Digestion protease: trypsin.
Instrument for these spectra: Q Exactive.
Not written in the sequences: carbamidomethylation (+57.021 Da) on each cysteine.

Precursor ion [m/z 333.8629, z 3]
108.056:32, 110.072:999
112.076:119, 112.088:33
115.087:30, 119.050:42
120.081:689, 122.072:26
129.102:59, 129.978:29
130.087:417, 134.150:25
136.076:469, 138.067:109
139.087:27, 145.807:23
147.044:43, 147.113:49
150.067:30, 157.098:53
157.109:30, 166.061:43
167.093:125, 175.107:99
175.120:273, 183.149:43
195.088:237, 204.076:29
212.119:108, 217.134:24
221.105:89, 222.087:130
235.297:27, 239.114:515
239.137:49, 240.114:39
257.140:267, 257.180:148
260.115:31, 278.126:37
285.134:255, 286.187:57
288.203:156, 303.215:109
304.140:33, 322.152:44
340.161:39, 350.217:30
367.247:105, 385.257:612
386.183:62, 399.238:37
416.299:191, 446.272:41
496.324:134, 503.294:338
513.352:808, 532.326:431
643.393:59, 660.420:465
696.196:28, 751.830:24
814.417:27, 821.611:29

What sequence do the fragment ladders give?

The precursor is at m/z 333.8629, its charge is 3+, and its neutral mass is 998.567 Da.

The y series is read from the C-terminus and starts from water plus a proton (19.018):
y1 147.113: +128.095 = K
y2 303.215: +156.102 = R
y3 416.299: +113.084 = L/I
y4 513.352: +97.053 = P
y5 660.420: +147.068 = F
Spacing between the final y ion and MH+: 339.15 = unidentified residues

So far the sequence reads [gap 339.15]FPLRK, with masses in place of the unread parts. L = Leu or Ile.

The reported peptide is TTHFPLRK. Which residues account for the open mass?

339.15 Da is TTH, whose residues add up to 339.154.
Calculated mass 998.566 Da; observed 998.567 Da.

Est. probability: 0.98
Peak assignments: immonium H at 110.07 | immonium R-NH3 at 112.09 | immonium F at 120.08 | y1-H2O at 129.10 | y1-NH3 at 130.09 | y1 at 147.11 | a2 at 175.11 | internal TH-H2O at 221.11 | internal TH at 239.11 | internal HF-CO at 257.14 | y4++ at 257.18 | internal HF at 285.13 | y2-NH3 at 286.19 | y2 at 303.22 | b3-H2O at 322.15 | b3 at 340.16 | internal PLR at 367.25 | internal THF at 386.18 | y3 at 416.30 | y4-NH3 at 496.32 | y4 at 513.35 | y5-NH3 at 643.39 | y5 at 660.42